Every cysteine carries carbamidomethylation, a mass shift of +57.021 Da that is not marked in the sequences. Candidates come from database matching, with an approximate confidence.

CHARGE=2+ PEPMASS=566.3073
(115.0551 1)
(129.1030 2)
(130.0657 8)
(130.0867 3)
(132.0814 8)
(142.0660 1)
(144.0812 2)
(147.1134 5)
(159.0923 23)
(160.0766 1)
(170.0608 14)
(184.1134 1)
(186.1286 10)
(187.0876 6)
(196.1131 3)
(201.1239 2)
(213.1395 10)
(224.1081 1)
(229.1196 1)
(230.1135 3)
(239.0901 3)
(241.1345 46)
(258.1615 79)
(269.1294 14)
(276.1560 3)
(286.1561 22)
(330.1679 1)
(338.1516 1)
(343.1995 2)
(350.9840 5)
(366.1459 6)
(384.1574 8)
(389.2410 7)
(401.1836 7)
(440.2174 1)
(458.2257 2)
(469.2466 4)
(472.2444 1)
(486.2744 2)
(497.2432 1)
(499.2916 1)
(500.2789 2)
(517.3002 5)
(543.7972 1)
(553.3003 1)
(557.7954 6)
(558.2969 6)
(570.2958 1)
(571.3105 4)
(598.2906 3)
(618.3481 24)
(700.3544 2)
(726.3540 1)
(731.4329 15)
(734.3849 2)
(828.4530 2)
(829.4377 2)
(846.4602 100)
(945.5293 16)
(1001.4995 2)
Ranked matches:
1. WVDITQLEK, 0.99
Modifications: none
Elemental formula: C52H82N12O16
Calculated mass: 1130.5972 Da
Error: +2.5 ppm
Matched intensity: 66%
Protein: TBC1 domain family member 9 (TBC1D9, Q6ZT07)
Location: 203-211
Order not fixed by the main ion series: none
Marked peaks: 147.1134 = y1; 276.1560 = y2; 389.2410 = y3; 517.3002 = y4; 618.3481 = y5; 731.4329 = y6; 846.4602 = y7; 945.5293 = y8; 286.1561 = b2; 401.1836 = b3; 129.1030 = y1-H2O; 130.0867 = y1-NH3; 499.2916 = y4-H2O; 500.2789 = y4-NH3; 828.4530 = y7-H2O; 829.4377 = y7-NH3; 726.3540 = b6-NH3; 258.1615 = a2; 557.7954 = p-NH3(2+); 201.1239 = internal-DI-CO; 229.1196 = internal-DI; 230.1135 = internal-TQ; 330.1679 = internal-DIT; 343.1995 = internal-ITQ; 458.2257 = internal-DITQ; 472.2444 = internal-TQLE; 159.0923 = immonium W; 558.2969 = p-NH3(2+) isotope

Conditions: Origin (species): Homo sapiens. Cleavage enzyme: trypsin. The fragments were produced by HCD.